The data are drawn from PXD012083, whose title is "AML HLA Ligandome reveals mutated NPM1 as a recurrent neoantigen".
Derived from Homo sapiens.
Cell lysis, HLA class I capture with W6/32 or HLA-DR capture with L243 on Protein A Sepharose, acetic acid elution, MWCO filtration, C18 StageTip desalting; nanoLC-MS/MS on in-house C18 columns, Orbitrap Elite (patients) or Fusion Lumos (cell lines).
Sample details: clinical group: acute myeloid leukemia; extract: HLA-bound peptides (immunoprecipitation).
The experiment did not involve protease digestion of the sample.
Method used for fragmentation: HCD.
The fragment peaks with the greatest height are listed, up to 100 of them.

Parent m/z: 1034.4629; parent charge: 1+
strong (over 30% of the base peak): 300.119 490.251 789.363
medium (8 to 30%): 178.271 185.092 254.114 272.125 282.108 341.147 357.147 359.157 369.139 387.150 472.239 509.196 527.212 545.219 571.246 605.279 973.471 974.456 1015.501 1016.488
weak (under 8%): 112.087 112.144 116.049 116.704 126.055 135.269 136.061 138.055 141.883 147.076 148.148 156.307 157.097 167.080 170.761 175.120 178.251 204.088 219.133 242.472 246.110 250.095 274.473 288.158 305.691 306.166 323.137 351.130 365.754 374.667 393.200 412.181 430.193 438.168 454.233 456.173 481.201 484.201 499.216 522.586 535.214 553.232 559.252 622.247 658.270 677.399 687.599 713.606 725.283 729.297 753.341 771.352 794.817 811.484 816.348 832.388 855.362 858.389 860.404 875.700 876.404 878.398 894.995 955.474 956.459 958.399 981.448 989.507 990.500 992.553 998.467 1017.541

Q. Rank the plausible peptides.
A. TGSPSDPSSSL - high

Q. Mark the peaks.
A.
y2: 219.133
y3: 306.166
y4: 393.200
y5: 490.251
y6: 605.279
y8: 789.363
y9: 876.404
b3: 246.110
b5: 430.193
b6: 545.219
b8: 729.297
b9: 816.348
y3-H2O: 288.158
y5-H2O: 472.239
y8-H2O: 771.352
y9-H2O: 858.389
b5-H2O: 412.181
b6-H2O: 527.212
int SPS-H2O: 254.114
int SPS: 272.125
int PSD-H2O: 282.108
int PSD: 300.119
int PSSS: 359.157
int SPSD: 387.150
int PSDPS: 484.201

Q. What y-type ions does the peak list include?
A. y2, y3, y4, y5, y6, y8 and y9.